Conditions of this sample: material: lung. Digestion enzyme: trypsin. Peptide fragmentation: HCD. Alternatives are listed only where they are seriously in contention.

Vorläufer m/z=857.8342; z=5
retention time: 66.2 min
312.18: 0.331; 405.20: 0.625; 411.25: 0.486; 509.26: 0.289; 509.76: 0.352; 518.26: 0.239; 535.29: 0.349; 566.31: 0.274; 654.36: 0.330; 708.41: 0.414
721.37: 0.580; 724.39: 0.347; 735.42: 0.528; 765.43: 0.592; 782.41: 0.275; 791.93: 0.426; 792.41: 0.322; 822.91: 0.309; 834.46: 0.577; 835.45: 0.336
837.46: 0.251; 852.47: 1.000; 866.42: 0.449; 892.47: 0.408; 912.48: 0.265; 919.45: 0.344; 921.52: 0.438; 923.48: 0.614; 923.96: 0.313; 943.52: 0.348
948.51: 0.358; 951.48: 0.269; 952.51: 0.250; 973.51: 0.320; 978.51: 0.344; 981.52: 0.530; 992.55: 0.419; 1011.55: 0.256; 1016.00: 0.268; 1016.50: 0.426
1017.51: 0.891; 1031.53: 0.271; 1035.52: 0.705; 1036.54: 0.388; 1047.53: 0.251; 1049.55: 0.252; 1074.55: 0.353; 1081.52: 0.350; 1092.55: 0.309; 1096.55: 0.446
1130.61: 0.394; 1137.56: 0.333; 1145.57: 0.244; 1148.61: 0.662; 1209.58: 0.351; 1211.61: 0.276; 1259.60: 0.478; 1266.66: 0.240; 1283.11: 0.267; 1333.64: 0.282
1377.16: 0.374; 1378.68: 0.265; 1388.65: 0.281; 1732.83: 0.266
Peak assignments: 852.47 y8 | 1017.51 b9-H2O | 1035.52 b9 | 1148.61 b10 | 765.43 y7 | 721.37 b5 | 834.46 b6 | 981.52 y9 | 411.25 y3 | 1259.60 y11 | 866.42 y15++ | 1096.55 y10 | 1016.50 y17++ isotope | 708.41 y6 | 1130.61 b10-H2O | 1377.16 y23++ | 948.51 b8 | 509.76 b9-NH3++ | 1209.58 y20++ | 1081.52 y18++ | 535.29 b4 | 835.45 y8-NH3 | 312.18 y2 | 822.91 y14++ | 509.26 b9-H2O++ | 1333.64 y22++ | 1388.65 y12 | 566.31 b10-NH3++ | 1016.00 y17++ | 1283.11 y21++ | 1145.57 y19++ | 518.26 b9++
Proposed peptide: [Carbamidomethyl]-KYSVWIGGSILASLSTFQQMWISKQEYDESGPSIVHR
Probability: 60%
Neutral mass: 4284.135 Da